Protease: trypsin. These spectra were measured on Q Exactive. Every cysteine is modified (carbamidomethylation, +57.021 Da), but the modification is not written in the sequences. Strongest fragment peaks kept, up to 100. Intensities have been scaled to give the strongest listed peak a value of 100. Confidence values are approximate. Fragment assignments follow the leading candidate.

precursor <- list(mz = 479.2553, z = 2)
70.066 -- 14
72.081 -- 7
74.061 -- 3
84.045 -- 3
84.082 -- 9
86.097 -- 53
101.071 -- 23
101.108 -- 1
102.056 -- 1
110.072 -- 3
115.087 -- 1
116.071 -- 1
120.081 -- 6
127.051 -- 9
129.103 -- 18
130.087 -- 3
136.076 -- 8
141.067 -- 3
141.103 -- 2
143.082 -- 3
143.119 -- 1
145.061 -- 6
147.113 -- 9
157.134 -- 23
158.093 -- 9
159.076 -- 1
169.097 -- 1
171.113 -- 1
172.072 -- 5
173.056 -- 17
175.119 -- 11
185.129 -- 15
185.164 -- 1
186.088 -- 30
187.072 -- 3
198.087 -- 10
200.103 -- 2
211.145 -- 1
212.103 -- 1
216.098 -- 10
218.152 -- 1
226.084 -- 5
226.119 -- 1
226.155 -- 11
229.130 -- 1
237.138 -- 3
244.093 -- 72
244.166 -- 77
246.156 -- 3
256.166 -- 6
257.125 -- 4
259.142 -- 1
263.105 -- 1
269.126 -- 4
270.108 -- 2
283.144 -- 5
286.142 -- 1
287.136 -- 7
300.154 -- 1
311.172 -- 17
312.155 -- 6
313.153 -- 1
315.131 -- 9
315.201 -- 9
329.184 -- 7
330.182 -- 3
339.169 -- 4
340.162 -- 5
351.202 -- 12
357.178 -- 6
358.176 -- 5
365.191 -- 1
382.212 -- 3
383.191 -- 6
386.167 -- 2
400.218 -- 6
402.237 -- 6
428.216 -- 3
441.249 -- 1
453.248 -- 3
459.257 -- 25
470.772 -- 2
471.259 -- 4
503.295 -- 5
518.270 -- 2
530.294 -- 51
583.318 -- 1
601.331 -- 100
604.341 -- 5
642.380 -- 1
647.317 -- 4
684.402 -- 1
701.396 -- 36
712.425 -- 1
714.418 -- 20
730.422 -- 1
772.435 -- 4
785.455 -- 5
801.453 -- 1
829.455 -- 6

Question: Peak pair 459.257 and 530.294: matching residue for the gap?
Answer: Difference 71.037, in line with alanine (A) (residue mass 71.037).

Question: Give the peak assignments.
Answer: y1 = 147.113; y2 = 244.166; y3 = 315.201; y4 = 402.237; y5 = 459.257; y6 = 530.294; y7 = 601.331; y8 = 714.418; y9 = 785.455; b2 = 173.056; b3 = 244.093; b4 = 357.178; b5 = 428.216; y1-H2O = 129.103; y1-NH3 = 130.087; y2-H2O = 226.155; y5-H2O = 441.249; y7-H2O = 583.318; b3-H2O = 226.084; b4-H2O = 339.169; a2 = 145.061; a3 = 216.098; a4 = 329.184; a5 = 400.218; int. AA-CO = 115.087; int. SA-H2O = 141.067; int. AP-CO = 141.103; int. AA = 143.082; int. AL-CO = 157.134; int. SA = 159.076; int. AP = 169.097; int. AL = 185.129; int. DA = 187.072; int. AAG = 200.103; int. ALA = 256.166; int. AAGS = 287.136; int. DAL = 300.154; int. GSAP = 313.153; P immonium = 70.066; K-NH3 immonium = 84.082; L/I immonium = 86.097; K immonium = 101.108

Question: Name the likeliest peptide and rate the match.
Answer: GDALAAGSAPK
Estimated probability: 99%

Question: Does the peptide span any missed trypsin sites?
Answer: No missed sites.